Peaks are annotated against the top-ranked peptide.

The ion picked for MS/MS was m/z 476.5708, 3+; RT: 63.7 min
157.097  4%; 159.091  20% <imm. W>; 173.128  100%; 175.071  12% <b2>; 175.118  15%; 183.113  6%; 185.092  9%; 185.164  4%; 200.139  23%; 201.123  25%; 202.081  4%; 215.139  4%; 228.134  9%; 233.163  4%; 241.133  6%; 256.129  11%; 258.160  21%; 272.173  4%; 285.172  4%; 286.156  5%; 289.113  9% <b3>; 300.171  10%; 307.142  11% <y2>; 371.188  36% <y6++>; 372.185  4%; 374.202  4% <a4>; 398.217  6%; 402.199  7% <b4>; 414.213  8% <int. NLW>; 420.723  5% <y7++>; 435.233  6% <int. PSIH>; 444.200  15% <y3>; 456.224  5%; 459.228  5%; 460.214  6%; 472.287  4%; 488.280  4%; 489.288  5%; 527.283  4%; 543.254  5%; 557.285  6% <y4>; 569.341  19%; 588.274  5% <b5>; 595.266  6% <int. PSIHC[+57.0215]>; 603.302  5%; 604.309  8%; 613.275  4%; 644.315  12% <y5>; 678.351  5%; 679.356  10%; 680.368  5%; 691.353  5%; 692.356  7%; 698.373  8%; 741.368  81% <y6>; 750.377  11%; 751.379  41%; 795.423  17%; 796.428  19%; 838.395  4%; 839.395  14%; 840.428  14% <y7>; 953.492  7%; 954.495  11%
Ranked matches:
* SSNLWVPSIHC[+57.0215]K, probability 99%
Bond coverage: 9 of 11

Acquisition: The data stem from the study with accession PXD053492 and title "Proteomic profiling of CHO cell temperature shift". Derived from Cricetulus griseus. Conditions of this sample: strain: CHO-K1 (monoclonal antibody producing); material: cells; medium: SFM-II; treatment: temperature shift to 31 °C. The peptides result from digestion with trypsin. The measurements used Orbitrap Eclipse as the mass spectrometer and HCD for fragmentation.